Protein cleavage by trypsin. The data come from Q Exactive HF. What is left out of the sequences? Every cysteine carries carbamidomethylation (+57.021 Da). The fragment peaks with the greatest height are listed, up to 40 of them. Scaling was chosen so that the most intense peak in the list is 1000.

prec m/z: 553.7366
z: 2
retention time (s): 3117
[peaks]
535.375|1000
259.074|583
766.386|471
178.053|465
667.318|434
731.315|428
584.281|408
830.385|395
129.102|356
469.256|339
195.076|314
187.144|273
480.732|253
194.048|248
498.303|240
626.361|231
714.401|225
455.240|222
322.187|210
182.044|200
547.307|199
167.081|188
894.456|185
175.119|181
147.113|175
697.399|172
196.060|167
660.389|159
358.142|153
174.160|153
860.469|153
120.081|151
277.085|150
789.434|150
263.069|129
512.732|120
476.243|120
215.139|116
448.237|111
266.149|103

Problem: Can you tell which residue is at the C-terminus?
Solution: It is arginine (R).

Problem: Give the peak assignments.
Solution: y(1) at 175.12, y(2) at 322.19, y(3) at 469.26, y(4) at 584.28, y(5) at 731.32, y(6) at 830.39, b(2) at 277.09, y(5)-CH4SO at 667.32, y(6)-CH4SO at 766.39, b(2)-H2O at 259.07, b(3)-H2O at 358.14, immonium F at 120.08

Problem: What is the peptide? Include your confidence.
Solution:
- EM(+15.99)VM(+15.99)DFFR: confident